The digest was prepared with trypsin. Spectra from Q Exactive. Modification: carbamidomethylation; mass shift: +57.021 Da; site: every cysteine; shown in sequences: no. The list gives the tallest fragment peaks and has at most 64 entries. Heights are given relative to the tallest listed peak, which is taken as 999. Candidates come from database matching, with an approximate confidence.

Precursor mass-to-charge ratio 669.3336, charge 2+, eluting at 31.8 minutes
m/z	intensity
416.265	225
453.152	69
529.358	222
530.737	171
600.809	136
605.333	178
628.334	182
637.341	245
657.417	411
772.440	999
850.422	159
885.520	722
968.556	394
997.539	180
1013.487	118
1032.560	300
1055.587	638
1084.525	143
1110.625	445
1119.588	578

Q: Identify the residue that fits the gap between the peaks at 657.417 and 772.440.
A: The gap comes to 115.023. The residue that fits is aspartate (D), residue mass 115.027.

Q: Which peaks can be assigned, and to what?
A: 416.265 y3 +QLR, 529.358 y4 +L, 657.417 y5 +Q, 772.440 y6 +D, 885.520 y7 +I, 1032.560 y8 +M[Oxidation], 1119.588 y9 +S, 453.152 b4, 968.556 y8-64, 1055.587 y9-64, 637.341 parent-64(2+)

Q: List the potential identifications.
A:
#1 M[Oxidation]ASM[Oxidation]IDQLQLR (confidence 99%)

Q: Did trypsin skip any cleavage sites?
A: None were missed.

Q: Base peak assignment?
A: At m/z 772.440 the ion is y6, which denotes the last 6 residues (DQLQLR), charge 1+.